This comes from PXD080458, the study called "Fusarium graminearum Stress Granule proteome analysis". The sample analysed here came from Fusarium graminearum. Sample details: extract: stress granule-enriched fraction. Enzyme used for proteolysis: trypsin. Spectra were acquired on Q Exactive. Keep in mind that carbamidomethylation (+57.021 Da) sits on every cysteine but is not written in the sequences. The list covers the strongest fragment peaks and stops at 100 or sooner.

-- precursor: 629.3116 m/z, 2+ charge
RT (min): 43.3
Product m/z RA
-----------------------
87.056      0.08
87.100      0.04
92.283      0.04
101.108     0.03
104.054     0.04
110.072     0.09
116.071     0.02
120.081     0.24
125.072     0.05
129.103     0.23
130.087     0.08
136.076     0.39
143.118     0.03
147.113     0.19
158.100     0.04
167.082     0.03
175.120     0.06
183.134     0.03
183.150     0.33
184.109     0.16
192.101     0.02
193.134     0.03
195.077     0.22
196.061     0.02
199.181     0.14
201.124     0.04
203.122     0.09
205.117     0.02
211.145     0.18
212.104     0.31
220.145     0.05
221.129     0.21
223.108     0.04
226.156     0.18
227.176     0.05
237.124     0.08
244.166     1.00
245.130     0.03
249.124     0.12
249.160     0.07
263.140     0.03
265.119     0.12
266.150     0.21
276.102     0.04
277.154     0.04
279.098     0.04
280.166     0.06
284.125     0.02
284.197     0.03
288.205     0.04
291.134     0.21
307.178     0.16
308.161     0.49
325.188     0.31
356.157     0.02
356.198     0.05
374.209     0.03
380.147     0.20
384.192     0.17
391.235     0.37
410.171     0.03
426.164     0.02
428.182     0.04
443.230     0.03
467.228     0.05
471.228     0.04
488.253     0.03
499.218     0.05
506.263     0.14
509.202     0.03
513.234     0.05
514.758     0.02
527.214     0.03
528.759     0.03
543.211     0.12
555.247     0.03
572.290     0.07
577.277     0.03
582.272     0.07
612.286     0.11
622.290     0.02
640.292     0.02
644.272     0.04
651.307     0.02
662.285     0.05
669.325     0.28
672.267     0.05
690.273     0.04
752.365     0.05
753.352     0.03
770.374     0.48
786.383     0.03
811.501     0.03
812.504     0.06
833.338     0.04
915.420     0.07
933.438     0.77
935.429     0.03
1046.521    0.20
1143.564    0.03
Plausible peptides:
- NPLYTYDFPK (confidence 0.99)
Precursor error: +0.7 ppm; Matched intensity: 72%; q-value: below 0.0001; From protein: Tyrosinase copper-binding domain-containing protein (FUG_LOCUS187963, A0A2H3FCN1); Protein positions: 192-201; Species: Gibberella zeae; Stretches of unproven order: none
Explained peaks: a1+ 87.056 | K immonium 101.108 | F immonium 120.081 | y1-H2O+ 129.103 | y1-NH3+ 130.087 | Y immonium 136.076 | y1+ 147.113 | internal-PL-CO 183.150 | a2+ 184.109 | b2-NH3+ 195.077 | internal-PL 211.145 | b2+ 212.104 | y2-H2O+ 226.156 | internal-YT-CO 237.124 | y2+ 244.166 | internal-FP 245.130 | internal-LY-CO 249.160 | internal-YT 265.119 | internal-LY 277.154 | internal-YD 279.098 | b3-H2O+ 307.178 | b3-NH3+ 308.161 | b3+ 325.188 | y3-NH3+ 374.209 | internal-TYD 380.147 | y3+ 391.235 | internal-YTY-H2O 410.171 | internal-YDF 426.164 | internal-YTY 428.182 | y7++ 467.228 | b4-NH3+ 471.228 | b4+ 488.253 | y4+ 506.263 | y8-H2O++ 514.758 | internal-TYDF 527.214 | internal-YTYD 543.211 | y9++ 572.290 | y5+ 669.325 | b6+ 752.365 | y6-NH3+ 753.352 | y6+ 770.374 | y7-H2O+ 915.420 | y7+ 933.438 | y8+ 1046.521